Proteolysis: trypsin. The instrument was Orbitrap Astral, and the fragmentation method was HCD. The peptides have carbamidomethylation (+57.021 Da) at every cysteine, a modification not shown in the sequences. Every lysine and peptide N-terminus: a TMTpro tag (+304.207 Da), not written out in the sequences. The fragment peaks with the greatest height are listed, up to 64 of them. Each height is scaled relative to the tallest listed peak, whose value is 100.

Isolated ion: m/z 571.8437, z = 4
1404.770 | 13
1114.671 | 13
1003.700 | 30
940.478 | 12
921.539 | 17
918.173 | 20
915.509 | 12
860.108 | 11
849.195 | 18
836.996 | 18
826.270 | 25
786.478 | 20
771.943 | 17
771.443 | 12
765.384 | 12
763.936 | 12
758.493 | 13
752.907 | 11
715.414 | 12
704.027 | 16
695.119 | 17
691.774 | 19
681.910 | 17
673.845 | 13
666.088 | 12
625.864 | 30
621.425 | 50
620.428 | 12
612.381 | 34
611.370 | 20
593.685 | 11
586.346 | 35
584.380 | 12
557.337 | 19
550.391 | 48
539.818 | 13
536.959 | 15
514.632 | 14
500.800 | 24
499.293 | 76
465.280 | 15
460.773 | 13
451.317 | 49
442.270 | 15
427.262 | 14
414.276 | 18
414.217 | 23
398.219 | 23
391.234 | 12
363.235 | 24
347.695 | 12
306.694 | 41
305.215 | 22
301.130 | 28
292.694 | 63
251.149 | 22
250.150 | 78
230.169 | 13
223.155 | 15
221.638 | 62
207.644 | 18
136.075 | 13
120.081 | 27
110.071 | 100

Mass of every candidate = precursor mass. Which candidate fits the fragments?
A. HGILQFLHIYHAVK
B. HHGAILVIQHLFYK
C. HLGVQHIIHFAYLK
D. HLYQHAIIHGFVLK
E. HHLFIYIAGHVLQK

HGILQFLHIYHAVK (A).

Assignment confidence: 99%
Ion assignments:
451.317 y1
550.391 y2
621.425 y3
758.493 y4
921.539 y5
586.346 y7(2+)
391.234 y7(3+)
836.996 y11(2+)
442.270 b1
221.638 b1(2+)
499.293 b2
250.150 b2(2+)
612.381 b3
306.694 b3(2+)
363.235 b4(2+)
427.262 b5(2+)
500.800 b6(2+)
557.337 b7(2+)
625.864 b8(2+)
763.936 b10(2+)
771.943 y10-NH3(2+)
414.276 a1
584.380 a3
223.155 internal LH-CO
251.149 internal LH
301.130 internal YH
398.219 internal FLH
110.071 immonium H
120.081 immonium F
136.075 immonium Y
305.215 whole tag